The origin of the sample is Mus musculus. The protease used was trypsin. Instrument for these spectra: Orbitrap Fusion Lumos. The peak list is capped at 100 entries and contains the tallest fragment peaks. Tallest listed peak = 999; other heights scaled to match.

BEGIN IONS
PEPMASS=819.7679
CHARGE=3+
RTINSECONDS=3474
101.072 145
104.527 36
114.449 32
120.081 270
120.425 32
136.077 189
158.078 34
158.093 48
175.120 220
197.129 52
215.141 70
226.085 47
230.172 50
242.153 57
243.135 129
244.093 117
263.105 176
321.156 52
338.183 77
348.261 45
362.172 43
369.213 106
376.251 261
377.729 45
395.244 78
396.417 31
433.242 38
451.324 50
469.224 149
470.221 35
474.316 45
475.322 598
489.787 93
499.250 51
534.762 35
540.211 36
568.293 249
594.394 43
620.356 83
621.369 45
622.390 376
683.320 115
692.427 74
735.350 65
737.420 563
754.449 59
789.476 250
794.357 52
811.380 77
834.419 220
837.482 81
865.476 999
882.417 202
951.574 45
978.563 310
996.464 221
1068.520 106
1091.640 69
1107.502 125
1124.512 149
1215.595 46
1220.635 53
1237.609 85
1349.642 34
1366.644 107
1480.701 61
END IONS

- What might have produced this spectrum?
  (tmtpro)-AVFDQIIELQNAQDVMYR [99%]

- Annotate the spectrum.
  y1 = 175.120, y2 = 338.183, y3 = 469.224, y4 = 568.293, y5 = 683.320, y6 = 811.380, y7 = 882.417, y8 = 996.464, y9 = 1124.512, y10 = 1237.609, y11 = 1366.644, b1 = 376.251, b2 = 475.322, b3 = 622.390, b4 = 737.420, b5 = 865.476, b6 = 978.563, b7 = 1091.640, y1-NH3 = 158.093, y2-NH3 = 321.156, y6-NH3 = 794.357, y9-NH3 = 1107.502, a1 = 348.261, a3 = 594.394, a5 = 837.482, internal IE-CO = 215.141, internal QI = 242.153, internal IE = 243.135, internal DQ = 244.093, internal FD = 263.105, internal VFD = 362.172, imm Q = 101.072, imm F = 120.081, imm Y = 136.077

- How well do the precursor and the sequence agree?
  The m/z should be 819.7638 in theory, so the error is +5.1 ppm.

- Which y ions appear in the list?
  y1, y2, y3, y4, y5, y6, y7, y8, y9, y10 and y11.